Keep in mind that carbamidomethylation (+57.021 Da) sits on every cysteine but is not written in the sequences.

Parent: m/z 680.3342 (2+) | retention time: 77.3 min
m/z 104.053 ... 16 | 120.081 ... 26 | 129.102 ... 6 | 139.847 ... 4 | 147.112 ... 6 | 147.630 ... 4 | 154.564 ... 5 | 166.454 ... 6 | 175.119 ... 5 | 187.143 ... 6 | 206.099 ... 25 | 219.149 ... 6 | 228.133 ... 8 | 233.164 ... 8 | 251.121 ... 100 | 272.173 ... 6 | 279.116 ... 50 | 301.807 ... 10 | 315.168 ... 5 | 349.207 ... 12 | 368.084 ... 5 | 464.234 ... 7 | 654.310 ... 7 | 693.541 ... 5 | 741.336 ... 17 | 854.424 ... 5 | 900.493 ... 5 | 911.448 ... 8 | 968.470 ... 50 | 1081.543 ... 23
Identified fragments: 104.053 is imm. M, 120.081 is imm. F, 129.102 is y1-H2O, 147.112 is y1, 228.133 is IGG internal, 251.121 is a2, 279.116 is b2, 315.168 is GGLS internal, 349.207 is y3, 464.234 is y4, 654.310 is y5, 741.336 is y6, 854.424 is y7, 911.448 is y8, 968.470 is y9, 1081.543 is y10
Proposed sequence: MFIGGLSW(kyn)DTTK (confidence 90%)
Elemental formula: C61H94N14O19S | Calculated monoisotopic mass: 1358.6540 Da | Precursor error: -0.1 ppm | Intensity explained: 78% | Bond coverage: 9 of 11 | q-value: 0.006 | Stretches of unproven order: M1-F2

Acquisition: Organisms in this study: Bos taurus and Mus musculus. Conditions of this sample: material: retina serial section; section number: 6. The peptides come from proteins digested with trypsin. Run on Q Exactive HF, fragmented with HCD.